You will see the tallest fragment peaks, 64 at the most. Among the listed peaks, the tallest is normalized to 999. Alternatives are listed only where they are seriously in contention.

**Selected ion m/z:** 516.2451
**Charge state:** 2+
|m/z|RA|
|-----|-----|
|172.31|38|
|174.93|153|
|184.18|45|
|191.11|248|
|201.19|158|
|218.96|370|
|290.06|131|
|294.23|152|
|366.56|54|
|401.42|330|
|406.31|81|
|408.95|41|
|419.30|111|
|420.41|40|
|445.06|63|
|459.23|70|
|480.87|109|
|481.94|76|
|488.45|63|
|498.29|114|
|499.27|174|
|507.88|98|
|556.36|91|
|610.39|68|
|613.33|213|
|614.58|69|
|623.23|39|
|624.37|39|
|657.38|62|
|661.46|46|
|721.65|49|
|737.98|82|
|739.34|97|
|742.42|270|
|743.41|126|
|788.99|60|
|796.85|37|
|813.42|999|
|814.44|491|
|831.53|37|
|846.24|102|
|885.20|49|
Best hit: AFAEGFDFK
Confidence in the match: 0.99
Next best: none
Calculated mass: 1030.4760 Da
Mass error: -0.3 ppm
Explained intensity: 63%
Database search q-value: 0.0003
Measured neutral mass: 1030.476 Da
Annotated peaks:
- y(7), 813.42
- y(7) M+1, 814.44
- b(2), 218.96
- y(6), 742.42
- a(2), 191.11
- y(5), 613.33
- b(2)-H2O, 201.19
- y(2), 294.23
- b(3), 290.06
- y(6) M+1, 743.41
- b(4), 419.30
- y(8)++, 480.87
- y(4), 556.36
- b(5)-NH3, 459.23
- b(4) M+1, 420.41
- b(6), 623.23

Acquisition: Material from Oryza sativa was analysed. Sample details: material: undifferentiated cultured cells; extract: tryptic digest. Proteins were digested with trypsin. Source instrument: LTQ Orbitrap. Fragments were measured at unit resolution, so match them within 0.5 m/z.